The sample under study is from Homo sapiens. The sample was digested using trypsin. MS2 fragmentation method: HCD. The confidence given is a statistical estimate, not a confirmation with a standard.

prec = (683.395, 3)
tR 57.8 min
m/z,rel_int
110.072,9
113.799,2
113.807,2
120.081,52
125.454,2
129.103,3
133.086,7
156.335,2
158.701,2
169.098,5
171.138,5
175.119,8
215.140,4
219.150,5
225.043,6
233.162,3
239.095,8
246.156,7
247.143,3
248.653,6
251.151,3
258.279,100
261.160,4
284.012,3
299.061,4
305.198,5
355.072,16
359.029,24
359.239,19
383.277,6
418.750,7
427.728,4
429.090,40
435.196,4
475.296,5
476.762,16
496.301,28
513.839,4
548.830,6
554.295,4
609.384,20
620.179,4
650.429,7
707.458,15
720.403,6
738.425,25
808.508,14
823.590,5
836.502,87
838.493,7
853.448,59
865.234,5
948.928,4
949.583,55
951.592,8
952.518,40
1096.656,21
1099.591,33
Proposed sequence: LLRPAVGEIFVDELHLAR (99%)
Modified residues: none | Molecular formula: C94H154N26O25 | Calculated mass: 2047.1578 Da | Explained intensity: 67% | From protein: Netrin-G1 (NTNG1, Q9Y2I2) | Residues: 266-283 | Measured neutral mass: 2047.163 Da
Annotated peaks: y1 at 175.119 | y2 at 246.156 | y3 at 359.239 | y4 at 496.301 | y4++ at 248.653 | y5 at 609.384 | y5++ at 305.198 | y6 at 738.425 | y7 at 853.448 | y8 at 952.518 | y8++ at 476.762 | y9 at 1099.591 | b3 at 383.277 | b6 at 650.429 | b7 at 707.458 | b8 at 836.502 | b8++ at 418.750 | b9 at 949.583 | b9++ at 475.296 | b10 at 1096.656 | b10++ at 548.830 | b13++ at 720.403 | a8 at 808.508 | int. PA at 169.098 | int. FV-CO at 219.150 | int. FV at 247.143 | int. LH at 251.151 | int. IF at 261.160 | imm. H at 110.072 | imm. F at 120.081